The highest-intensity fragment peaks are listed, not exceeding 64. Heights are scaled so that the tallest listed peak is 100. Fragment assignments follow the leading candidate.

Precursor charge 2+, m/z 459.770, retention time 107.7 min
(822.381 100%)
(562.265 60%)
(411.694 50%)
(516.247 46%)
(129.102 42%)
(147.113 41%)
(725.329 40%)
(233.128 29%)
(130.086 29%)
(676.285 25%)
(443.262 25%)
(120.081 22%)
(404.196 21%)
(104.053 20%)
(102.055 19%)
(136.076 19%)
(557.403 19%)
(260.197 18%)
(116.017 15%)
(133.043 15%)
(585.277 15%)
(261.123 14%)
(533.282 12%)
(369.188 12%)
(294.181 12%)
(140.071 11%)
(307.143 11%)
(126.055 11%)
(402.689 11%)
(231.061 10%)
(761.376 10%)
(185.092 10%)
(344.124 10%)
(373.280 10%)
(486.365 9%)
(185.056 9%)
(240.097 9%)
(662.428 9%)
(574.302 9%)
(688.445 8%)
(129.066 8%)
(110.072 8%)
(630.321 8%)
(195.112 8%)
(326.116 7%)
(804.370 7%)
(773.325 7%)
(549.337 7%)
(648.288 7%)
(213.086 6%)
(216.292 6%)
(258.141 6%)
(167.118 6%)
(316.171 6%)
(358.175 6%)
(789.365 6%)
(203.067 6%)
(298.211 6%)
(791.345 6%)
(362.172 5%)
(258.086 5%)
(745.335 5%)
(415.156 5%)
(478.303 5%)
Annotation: y1 at 147.113 | y2 at 260.197 | y3 at 373.280 | y4 at 486.365 | y5 at 557.403 | y6 at 688.445 | y1-H2O at 129.102 | y1-NH3 at 130.086 | b2-H2O at 213.086 | b3-H2O at 344.124 | a1 at 102.055 | Imm-M at 104.053
Call: ETMALILK (firm)
PTMs: none
Monoisotopic mass: 917.5256 Da
Share of listed intensity explained: 23%
Bonds covered: 6 of 7
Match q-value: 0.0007
From protein: Ribosomal protein S6 kinase alpha-2 (RPS6KA2, Q15349)
Protein positions: 266-273
Species: Homo sapiens
Precursor neutral mass: 917.525 Da
Residues the ladder does not order: E1-T2

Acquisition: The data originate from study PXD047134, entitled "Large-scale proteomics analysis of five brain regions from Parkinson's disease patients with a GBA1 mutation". The material is from Homo sapiens. Sample details: material: brain tissue; clinical group: idiopathic Parkinson's disease. Digestion of the proteins employed trypsin. Precursors were fragmented using HCD; instrument: Q Exactive HF.